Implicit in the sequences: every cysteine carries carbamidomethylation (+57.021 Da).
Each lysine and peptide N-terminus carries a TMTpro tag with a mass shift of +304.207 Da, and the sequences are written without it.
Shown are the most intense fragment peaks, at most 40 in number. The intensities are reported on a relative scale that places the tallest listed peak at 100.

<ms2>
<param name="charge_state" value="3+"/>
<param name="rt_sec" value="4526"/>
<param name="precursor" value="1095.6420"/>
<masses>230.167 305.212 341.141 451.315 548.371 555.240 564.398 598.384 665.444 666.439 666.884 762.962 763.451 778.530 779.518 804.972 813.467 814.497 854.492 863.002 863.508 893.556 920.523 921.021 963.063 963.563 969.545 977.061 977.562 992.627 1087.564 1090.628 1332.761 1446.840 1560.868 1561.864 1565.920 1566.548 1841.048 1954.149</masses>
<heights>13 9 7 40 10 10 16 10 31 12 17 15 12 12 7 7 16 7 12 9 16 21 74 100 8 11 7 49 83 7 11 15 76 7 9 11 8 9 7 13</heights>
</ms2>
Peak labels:
ion	m/z
y1	451.315
y2	564.398
y3	665.444
y4	778.530
y5	893.556
y6	992.627
y9	1332.761
y9^2	666.884
y11	1560.868
b5^2	598.384
b8^2	762.962
b9^2	813.467
b10^2	863.002
b11^2	920.523
b12^2	977.061
b9-17^2	804.972
b10-17^2	854.492
internal PEN	341.141
internal PENVD	555.240
whole tag	305.212
b10^2+i	863.508
b11^2+i	921.021
b12^2+i	977.562
y11+i	1561.864
First choice: MKTILSNQTVDIPENVDITLK, 90%
Modified residues: only the fixed ones; Chemical formula: C127[13C]21H253N29[15N]6O44S; Mass error: +4.8 ppm; Intensity explained: 81%; From protein: Large ribosomal subunit protein uL6 (RPL9, P32969); Residues: 1-21; Precursor neutral mass: 3283.904 Da

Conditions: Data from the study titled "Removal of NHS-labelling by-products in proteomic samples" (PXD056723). Species listed for the study: Homo sapiens and Bos taurus. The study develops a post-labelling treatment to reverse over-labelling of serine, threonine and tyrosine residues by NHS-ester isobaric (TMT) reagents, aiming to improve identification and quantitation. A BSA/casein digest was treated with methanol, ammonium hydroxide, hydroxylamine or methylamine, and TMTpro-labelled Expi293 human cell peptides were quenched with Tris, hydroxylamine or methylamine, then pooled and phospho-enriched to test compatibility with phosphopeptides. The proteins underwent trypsin digestion. Fragmentation by HCD; spectra measured on Orbitrap Ascend.